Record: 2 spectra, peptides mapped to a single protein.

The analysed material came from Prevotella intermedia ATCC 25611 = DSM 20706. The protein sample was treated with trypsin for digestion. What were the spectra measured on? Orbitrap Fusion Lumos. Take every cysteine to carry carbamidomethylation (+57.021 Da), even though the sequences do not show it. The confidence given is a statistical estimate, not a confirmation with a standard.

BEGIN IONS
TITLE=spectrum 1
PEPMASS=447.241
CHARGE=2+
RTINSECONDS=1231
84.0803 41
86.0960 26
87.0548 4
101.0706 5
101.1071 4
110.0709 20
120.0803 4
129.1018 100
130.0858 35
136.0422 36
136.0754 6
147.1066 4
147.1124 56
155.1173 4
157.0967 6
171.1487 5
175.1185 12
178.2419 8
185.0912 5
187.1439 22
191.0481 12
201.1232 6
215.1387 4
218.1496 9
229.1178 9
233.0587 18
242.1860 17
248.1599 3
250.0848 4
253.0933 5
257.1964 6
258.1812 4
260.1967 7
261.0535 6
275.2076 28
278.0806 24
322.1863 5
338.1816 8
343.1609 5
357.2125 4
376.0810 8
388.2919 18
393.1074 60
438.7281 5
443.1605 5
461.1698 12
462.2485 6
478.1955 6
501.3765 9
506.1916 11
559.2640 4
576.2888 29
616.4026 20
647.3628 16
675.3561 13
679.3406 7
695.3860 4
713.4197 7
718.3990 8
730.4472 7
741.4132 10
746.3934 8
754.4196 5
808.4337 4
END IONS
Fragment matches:
| m/z | ion |
|---|---|
| 147.1124 | y1 +K |
| 275.2076 | y2 +K |
| 388.2919 | y3 +L |
| 501.3765 | y4 +I |
| 616.4026 | y5 +D |
| 730.4472 | y6 +N |
| 278.0806 | b2 +M(+31.99)N |
| 393.1074 | b3 +D |
| 506.1916 | b4 +I |
| 129.1018 | y1-H2O |
| 130.0858 | y1-NH3 |
| 257.1964 | y2-H2O |
| 258.1812 | y2-NH3 |
| 713.4197 | y6-NH3 |
| 357.2125 | y6-NH3++ |
| 261.0535 | b2-NH3 |
| 376.0810 | b3-NH3 |
| 136.0422 | a1 |
| 250.0848 | a2 |
| 478.1955 | a4 |
| 438.7281 | precursor-NH3++ |
| 201.1232 | DI-CO internal |
| 229.1178 | DI internal |
| 242.1860 | LK internal |
| 343.1609 | NDI internal |
| 84.0803 | imm(K-NH3) |
| 86.0960 | imm(L/I) |
| 87.0548 | imm(N) |
| 101.1071 | imm(K) |
ID: M(+31.99)NDILKK
Estimated confidence: probable

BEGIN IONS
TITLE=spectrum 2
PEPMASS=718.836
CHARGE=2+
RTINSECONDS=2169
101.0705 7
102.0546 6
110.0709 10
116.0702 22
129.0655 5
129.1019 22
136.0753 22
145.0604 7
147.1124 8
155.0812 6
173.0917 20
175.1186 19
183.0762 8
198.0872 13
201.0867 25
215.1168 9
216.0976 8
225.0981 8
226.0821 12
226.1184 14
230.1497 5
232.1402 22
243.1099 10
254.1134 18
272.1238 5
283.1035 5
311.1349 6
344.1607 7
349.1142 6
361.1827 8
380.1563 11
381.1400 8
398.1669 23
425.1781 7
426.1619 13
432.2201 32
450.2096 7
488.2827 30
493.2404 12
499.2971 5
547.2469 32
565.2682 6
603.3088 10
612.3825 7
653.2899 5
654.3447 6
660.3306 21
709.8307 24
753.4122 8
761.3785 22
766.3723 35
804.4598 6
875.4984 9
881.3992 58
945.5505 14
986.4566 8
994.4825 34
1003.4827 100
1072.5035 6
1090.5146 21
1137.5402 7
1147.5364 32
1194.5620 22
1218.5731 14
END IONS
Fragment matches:
| m/z | ion |
|---|---|
| 175.1186 | y1 +R |
| 488.2827 | y4 +ALE |
| 603.3088 | y5 +D |
| 766.3723 | y6 +Y |
| 881.3992 | y7 +D |
| 994.4825 | y8 +I |
| 1137.5402 | y9 +E(+14.02) |
| 1194.5620 | y10 +G |
| 243.1099 | b2 +QN |
| 225.0981 | b2-H2O |
| 226.0821 | b2-NH3 |
| 283.1035 | b3-NH3 |
| 425.1781 | b4-H2O |
| 426.1619 | b4-NH3 |
| 653.2899 | b6-H2O |
| 101.0705 | a1 |
| 709.8307 | precursor-H2O++ |
| 102.0546 | imm(E) |
| 136.0753 | imm(Y) |
ID: QNGE(+14.02)IDYDALER
Estimated confidence: probable

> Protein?
4-hydroxy-tetrahydrodipicolinate synthase (dapA, A0A2M8M7C7).

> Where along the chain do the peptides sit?
QNGEIDYDALER (18-29), MNDILKK (285-291).

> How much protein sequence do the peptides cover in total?
Of 295 residues, they cover 19 (6%).